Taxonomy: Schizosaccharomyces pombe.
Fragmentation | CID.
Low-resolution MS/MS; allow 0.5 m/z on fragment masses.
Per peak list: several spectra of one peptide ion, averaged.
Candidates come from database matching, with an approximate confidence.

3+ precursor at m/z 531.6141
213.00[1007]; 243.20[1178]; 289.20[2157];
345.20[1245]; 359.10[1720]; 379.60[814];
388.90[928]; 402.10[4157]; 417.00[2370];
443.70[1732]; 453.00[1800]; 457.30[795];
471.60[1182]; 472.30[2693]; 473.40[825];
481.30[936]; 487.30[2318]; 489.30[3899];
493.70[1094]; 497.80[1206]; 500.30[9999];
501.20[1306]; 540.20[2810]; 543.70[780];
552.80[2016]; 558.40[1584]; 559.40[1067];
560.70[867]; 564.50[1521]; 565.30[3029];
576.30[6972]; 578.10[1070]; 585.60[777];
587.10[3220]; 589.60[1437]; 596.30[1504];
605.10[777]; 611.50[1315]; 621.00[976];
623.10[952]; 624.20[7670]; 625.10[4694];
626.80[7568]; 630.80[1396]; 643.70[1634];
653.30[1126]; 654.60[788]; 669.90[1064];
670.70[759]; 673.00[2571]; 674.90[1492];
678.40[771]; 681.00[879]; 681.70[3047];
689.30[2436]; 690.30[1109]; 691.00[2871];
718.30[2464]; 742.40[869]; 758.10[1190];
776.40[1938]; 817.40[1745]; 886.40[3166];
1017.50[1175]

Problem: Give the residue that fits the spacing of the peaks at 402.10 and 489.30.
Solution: The distance between the peaks is 87.20, which fits the residue mass of serine (S), 87.03.

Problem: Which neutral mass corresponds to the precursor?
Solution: With 1.00728 as the proton mass, (m/z − 1.00728) × 3 = 1591.820 Da.

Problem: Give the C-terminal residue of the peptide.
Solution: Arginine (R)

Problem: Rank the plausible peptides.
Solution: IVDFDQVSLSSLNR
Conf.: 99%

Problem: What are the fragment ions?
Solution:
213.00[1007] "unknown"; 243.20[1178] "unknown"; 289.20[2157] "y2";
345.20[1245] "y6 2+"; 359.10[1720] "unknown"; 379.60[814] "unknown";
388.90[928] "y7 2+"; 402.10[4157] "y3"; 417.00[2370] "unknown";
443.70[1732] "b8-H2O 2+"; 453.00[1800] "b8 2+"; 457.30[795] "b4-H2O";
471.60[1182] "unknown"; 472.30[2693] "unknown"; 473.40[825] "unknown";
481.30[936] "unknown"; 487.30[2318] "unknown"; 489.30[3899] "y4";
493.70[1094] "unknown"; 497.80[1206] "unknown"; 500.30[9999] "b9-H2O 2+";
501.20[1306] "unknown"; 540.20[2810] "unknown"; 543.70[780] "b10-H2O 2+";
552.80[2016] "b10 2+"; 558.40[1584] "unknown"; 559.40[1067] "unknown";
560.70[867] "unknown"; 564.50[1521] "unknown"; 565.30[3029] "unknown";
576.30[6972] "y5"; 578.10[1070] "unknown"; 585.60[777] "unknown";
587.10[3220] "unknown"; 589.60[1437] "unknown"; 596.30[1504] "b11 2+";
605.10[777] "unknown"; 611.50[1315] "unknown"; 621.00[976] "unknown";
623.10[952] "unknown"; 624.20[7670] "unknown"; 625.10[4694] "unknown";
626.80[7568] "unknown"; 630.80[1396] "unknown"; 643.70[1634] "unknown";
653.30[1126] "b12 2+"; 654.60[788] "unknown"; 669.90[1064] "unknown";
670.70[759] "unknown"; 673.00[2571] "unknown"; 674.90[1492] "unknown";
678.40[771] "unknown"; 681.00[879] "unknown"; 681.70[3047] "unknown";
689.30[2436] "y6"; 690.30[1109] "y6 isotope"; 691.00[2871] "y12 2+";
718.30[2464] "b6"; 742.40[869] "unknown"; 758.10[1190] "unknown";
776.40[1938] "y7"; 817.40[1745] "b7"; 886.40[3166] "b8-H2O";
1017.50[1175] "b9"